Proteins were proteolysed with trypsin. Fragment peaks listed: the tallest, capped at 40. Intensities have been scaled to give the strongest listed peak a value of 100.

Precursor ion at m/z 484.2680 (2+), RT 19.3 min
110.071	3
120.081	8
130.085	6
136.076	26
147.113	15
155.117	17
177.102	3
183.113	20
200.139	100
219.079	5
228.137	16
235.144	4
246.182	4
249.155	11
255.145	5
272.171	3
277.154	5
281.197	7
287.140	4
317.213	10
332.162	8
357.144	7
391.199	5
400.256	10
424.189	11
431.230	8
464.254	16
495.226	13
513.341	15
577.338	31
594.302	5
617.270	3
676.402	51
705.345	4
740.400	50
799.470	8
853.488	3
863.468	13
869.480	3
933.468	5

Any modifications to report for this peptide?
Yes. Reportable: oxidation on M5.

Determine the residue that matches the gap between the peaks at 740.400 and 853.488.
Between the peaks lies a gap of 113.088, matching leucine or isoleucine (L/I), for which the residue mass is 113.084.

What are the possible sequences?
NLYIM[Oxidation]AVK
Match confidence: 0.99

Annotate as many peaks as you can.
200.139: a2, 676.402: y6-CH4SO, 740.400: y6, 577.338: y5, 136.076: Imm-Y, 464.254: y4, 228.137: b2, 147.113: y1, 513.341: y5-CH4SO, 495.226: internal YIM[Oxidation]A, 424.189: internal YIM[Oxidation], 317.213: y3, 400.256: y4-CH4SO, 332.162: internal IM[Oxidation]A, 431.230: internal IM[Oxidation]AV, 130.085: y1-NH3, 391.199: b3, 277.154: internal LY, 219.079: internal M[Oxidation]A, 246.182: y2, 853.488: y7

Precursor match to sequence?
The computed m/z is 484.2677; the error is therefore +0.6 ppm.

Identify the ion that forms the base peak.
What appears at m/z 200.139 is a2, namely the first 2 residues (NL), charge 1+, minus CO.

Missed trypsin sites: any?
None.